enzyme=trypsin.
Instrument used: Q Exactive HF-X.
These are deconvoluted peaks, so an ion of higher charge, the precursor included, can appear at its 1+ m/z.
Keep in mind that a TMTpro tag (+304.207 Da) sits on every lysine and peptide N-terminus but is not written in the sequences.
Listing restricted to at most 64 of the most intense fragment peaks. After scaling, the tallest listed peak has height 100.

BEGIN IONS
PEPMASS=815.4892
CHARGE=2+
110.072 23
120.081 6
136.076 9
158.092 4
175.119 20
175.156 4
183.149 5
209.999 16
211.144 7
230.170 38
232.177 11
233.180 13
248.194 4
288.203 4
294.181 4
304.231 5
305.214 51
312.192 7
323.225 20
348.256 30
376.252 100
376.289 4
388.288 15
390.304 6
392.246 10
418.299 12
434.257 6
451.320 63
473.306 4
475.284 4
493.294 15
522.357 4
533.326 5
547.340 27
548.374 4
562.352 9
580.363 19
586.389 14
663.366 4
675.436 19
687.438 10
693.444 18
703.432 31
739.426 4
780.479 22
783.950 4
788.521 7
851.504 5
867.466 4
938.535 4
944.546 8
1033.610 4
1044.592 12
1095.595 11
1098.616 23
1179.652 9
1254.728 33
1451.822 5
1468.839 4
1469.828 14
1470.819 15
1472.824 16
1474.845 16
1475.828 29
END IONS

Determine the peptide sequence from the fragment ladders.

Precursor m/z = 815.4892, charge = 2+, neutral mass = 1628.964 Da.

y-ion series, C-terminus onward, starting at 19.018 (water plus a proton):
y1 451.320: +432.302 = K(+304.21)
y2 580.363: +129.043 = E
y3 693.444: +113.081 = L/I
y4 780.479: +87.035 = S
y6 1044.592: +264.113 = possibly T + Y (order not shown)
y8 1254.728: +210.136 = possibly L/I + P (order not shown)
Intact peptide (MH+) less the final y ion: 375.24 = A with the terminal +304.21

b ladder, starting at 1.007 for a proton, read from the N-terminus:
b1 376.252: +375.245 = A with the terminal +304.21
b2 473.306: +97.054 = P
b3 586.389: +113.083 = L/I
b4 687.438: +101.049 = T
b? 1179.652: +492.214 = residues not identified by this step
Last b ion to MH+ minus water: 432.31 = K(+304.21)

From b 687.438, y 780.479 and the neutral mass: 163.06 = Y

The matched peptide is APLTYSLEK, calculated mass 1628.963 Da. The steps do not tell L from I, so the letters chosen there are not shown by the ladders.

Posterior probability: 99%
Ion assignments: 451.32 = y1, 580.36 = y2, 693.44 = y3, 780.48 = y4, 1044.59 = y6, 1254.73 = y8, 376.25 = b1, 473.31 = b2, 586.39 = b3, 687.44 = b4, 1179.65 = b8, 562.35 = y2-H2O, 675.44 = y3-H2O, 348.26 = a1, 294.18 = int. PLT-H2O, 312.19 = int. PLT, 136.08 = imm Y, 305.21 = tag ion